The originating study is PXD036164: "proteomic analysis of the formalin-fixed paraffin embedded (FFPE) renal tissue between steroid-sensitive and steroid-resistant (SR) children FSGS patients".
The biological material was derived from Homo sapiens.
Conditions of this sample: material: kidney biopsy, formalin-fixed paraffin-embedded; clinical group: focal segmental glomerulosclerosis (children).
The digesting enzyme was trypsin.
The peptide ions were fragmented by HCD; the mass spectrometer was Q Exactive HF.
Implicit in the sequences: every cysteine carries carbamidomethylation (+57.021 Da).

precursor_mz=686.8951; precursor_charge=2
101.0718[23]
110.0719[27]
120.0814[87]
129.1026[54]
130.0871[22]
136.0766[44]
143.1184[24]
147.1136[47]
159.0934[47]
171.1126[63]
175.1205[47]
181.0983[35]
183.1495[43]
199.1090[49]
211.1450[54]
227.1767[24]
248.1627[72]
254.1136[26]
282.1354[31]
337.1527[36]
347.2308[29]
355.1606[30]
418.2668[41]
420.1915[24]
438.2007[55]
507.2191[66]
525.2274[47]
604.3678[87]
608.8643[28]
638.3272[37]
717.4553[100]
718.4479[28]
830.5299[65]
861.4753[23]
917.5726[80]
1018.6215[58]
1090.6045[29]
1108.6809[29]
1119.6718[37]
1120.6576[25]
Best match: [+27.9949]-GAPTTSLISVAVTK, probability 90%
Calculated monoisotopic mass: 1371.7609 Da
Organism: Homo sapiens
Neutral mass: 1371.776 Da
Peak assignments:
m/z 129.1026: y1-H2O
m/z 130.0871: y1-NH3
m/z 143.1184: int. VA-CO
m/z 147.1136: y1
m/z 171.1126: int. VA
m/z 181.0983: int. PT-H2O
m/z 199.1090: int. PT
m/z 227.1767: int. LI
m/z 248.1627: y2
m/z 254.1136: b3
m/z 337.1527: b4-H2O
m/z 347.2308: y3
m/z 355.1606: b4
m/z 418.2668: y4
m/z 438.2007: b5-H2O
m/z 525.2274: b6-H2O
m/z 604.3678: y6
m/z 608.8643: y12++
m/z 638.3272: b7-H2O
m/z 717.4553: y7
m/z 830.5299: y8
m/z 917.5726: y9
m/z 1018.6215: y10
m/z 1119.6718: y11